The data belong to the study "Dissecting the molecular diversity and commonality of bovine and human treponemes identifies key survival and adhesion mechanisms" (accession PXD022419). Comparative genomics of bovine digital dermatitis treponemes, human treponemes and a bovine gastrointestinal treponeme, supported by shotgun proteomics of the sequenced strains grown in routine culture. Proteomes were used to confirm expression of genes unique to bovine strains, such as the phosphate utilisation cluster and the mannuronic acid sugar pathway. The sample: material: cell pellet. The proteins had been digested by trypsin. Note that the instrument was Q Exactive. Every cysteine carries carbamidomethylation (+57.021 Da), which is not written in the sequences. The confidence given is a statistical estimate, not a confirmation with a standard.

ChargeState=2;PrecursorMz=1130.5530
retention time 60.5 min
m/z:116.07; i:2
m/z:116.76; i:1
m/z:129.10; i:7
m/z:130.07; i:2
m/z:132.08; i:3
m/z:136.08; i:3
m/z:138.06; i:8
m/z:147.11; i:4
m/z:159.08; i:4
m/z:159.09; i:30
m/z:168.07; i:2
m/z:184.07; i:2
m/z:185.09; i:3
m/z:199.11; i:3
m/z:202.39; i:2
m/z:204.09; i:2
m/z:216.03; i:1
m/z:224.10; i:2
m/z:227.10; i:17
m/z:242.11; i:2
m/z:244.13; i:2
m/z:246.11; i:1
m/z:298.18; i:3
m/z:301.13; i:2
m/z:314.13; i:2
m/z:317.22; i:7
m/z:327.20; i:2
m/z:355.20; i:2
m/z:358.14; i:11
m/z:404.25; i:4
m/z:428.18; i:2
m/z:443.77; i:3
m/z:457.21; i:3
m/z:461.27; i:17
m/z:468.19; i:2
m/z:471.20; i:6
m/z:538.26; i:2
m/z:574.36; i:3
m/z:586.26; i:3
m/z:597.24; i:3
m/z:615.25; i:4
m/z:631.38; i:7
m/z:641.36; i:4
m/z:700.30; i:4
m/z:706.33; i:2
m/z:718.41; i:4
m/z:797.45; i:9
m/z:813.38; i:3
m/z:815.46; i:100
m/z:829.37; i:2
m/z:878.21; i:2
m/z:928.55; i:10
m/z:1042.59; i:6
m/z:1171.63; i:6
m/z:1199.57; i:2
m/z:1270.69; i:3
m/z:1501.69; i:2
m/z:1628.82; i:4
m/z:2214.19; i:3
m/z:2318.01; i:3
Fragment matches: y(1)-H2O = 129.10, y(1) = 147.11, b(2) = 159.08, immonium W = 159.09, internal-SP = 185.09, internal-PE-CO = 199.11, internal-GSP-H2O = 224.10, internal-PE = 227.10, internal-GSP = 242.11, b(3) = 246.11, internal-IPS = 298.18, internal-WGG = 301.13, internal-SPE = 314.13, y(3) = 317.22, internal-IPSG = 355.20, internal-PEM = 358.14, y(4) = 404.25, internal-PEMV = 457.21, y(5) = 461.27, b(5)-H2O = 471.20, y(6) = 574.36, internal-PEMVE = 586.26, b(7)-H2O = 615.25, y(7) = 631.38, internal-PEMVEN = 700.30, y(8) = 718.41, y(9)-H2O = 797.45, y(9) = 815.46, y(10) = 928.55, y(11) = 1042.59, y(12) = 1171.63, y(13) = 1270.69
Potential peptides:
- TGSWGGSPEMVENIPSGIGSGLK (99%)
Modifications: none
Calculated mass: 2259.0841 Da
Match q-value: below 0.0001
Source protein: Ig-like domain-containing protein (HMPREF9195_00510, A0AA87TFS6)
Position in protein: 406-428
Residues the ladder does not order: T1-G2, W4-M10, G21-L22